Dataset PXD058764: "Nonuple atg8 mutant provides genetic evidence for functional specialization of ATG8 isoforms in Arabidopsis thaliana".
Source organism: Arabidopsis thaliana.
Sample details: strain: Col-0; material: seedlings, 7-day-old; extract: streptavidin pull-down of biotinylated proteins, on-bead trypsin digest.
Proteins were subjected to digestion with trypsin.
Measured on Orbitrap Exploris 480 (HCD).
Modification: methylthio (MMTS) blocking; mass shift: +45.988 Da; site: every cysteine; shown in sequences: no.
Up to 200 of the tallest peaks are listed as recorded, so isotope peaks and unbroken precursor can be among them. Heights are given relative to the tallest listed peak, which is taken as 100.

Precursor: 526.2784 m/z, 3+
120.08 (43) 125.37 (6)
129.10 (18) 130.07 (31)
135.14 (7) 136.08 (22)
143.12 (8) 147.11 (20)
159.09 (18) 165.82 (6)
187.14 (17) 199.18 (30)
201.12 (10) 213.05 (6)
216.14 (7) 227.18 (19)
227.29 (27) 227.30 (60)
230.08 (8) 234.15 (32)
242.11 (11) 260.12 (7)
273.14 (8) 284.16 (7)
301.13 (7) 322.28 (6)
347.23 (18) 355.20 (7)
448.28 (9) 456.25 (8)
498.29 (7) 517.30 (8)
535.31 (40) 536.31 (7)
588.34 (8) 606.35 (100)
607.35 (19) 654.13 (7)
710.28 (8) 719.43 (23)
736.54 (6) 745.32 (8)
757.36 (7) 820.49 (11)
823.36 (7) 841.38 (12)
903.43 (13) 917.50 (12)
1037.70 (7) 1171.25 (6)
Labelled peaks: 606.35 -> y6; 535.31 -> y5; 234.15 -> y2; 199.18 -> a2; 719.43 -> y7; 147.11 -> y1; 227.18 -> b2; 607.35 -> y6 iso1; 347.23 -> y3; 129.10 -> y1-18; 159.09 -> immonium W; 917.50 -> y9-18; 841.38 -> b7-17; 820.49 -> y8; 242.11 -> internal AST-18; 201.12 -> internal LS; 448.28 -> y4; 456.25 -> b4; 517.30 -> y5-18; 588.34 -> y6-18; 273.14 -> internal NW-28; 230.08 -> internal DN; 301.13 -> internal NW; 260.12 -> internal AST; 216.14 -> y2-18; 757.36 -> b6; 536.31 -> y5 iso1
Candidate: LLDNWDTLASTLSK
Reliability: secure
Other possibilities: none
Mods: none
Calculated mass: 1575.8144 Da
Precursor mass error: -0.7 ppm
Intensity explained: 60%
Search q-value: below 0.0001
Protein: Apolipoprotein A-I (APOA1, P15497)
Protein positions: 69-82
Observed mass: 1575.813 Da